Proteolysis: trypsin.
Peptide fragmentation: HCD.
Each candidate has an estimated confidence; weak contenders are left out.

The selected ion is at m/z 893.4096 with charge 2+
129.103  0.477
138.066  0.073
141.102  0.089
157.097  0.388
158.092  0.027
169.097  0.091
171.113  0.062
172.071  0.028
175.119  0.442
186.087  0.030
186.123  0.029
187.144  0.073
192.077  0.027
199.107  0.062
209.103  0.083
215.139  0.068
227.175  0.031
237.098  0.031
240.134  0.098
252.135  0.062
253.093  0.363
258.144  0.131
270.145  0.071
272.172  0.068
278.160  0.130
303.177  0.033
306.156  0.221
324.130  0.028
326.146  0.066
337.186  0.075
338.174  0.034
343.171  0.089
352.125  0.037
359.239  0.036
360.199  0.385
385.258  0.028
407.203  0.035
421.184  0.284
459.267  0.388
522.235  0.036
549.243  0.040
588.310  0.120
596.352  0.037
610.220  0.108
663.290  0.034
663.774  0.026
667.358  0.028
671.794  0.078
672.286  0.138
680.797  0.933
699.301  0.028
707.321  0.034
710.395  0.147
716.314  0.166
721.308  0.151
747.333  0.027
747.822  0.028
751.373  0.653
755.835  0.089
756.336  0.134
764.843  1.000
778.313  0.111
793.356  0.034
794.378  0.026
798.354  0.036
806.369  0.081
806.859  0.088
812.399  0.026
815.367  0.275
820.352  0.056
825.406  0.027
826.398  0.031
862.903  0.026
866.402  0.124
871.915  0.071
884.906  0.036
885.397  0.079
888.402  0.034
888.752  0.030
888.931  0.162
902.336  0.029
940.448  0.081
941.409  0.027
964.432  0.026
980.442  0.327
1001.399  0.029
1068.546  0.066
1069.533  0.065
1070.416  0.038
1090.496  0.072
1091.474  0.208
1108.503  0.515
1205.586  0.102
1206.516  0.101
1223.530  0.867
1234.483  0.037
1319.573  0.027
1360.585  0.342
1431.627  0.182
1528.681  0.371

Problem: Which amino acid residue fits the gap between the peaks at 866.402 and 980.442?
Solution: The step is 114.040; asparagine (N) has residue mass 114.043 and matches it.

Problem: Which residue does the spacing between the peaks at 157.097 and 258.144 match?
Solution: The residue mass of threonine (T) is 101.048, which matches the gap of 101.047.

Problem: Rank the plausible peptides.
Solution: (carb)-ITPAHDQNDYEVGQR, confident, 99%

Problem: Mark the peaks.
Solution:
ion	m/z
y1+	175.119
y2+	303.177
y3+	360.199
y4+	459.267
y5+	588.310
y6+	751.373
y7+	866.402
y8+	980.442
y9+	1108.503
y10+	1223.530
y11+	1360.585
y11++	680.797
y12+	1431.627
y12++	716.314
y13+	1528.681
y13++	764.843
y14++	815.367
b1+	157.097
b2+	258.144
y1-NH3+	158.092
y3-NH3+	343.171
y9-H2O+	1090.496
y9-NH3+	1091.474
y11-H2O++	671.794
y11-NH3++	672.286
y13-H2O++	755.835
y13-NH3++	756.336
y14-NH3++	806.859
b2-H2O+	240.134
b3-H2O+	337.186
a1+	129.103
precursor-NH3++	884.906
internal-PA-CO	141.102
internal-PA	169.097
internal-TP-CO	171.113
internal-GQ	186.087
internal-TP	199.107
internal-AH	209.103
internal-TPA-H2O	252.135
internal-HD	253.093
internal-TPA	270.145
internal-PAH	306.156
internal-AHD	324.130
internal-TPAH	407.203
internal-PAHD	421.184
internal-PAHDQ	549.243

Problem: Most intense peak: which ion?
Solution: At m/z 764.843: y13++, corresponding to the last 13 residues (PAHDQNDYEVGQR), charge 2+.

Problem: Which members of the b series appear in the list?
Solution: b1 and b2.

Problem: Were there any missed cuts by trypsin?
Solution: No site was missed.

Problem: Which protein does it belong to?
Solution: Valine--tRNA ligase (VARS1, P26640), residues 592 to 606.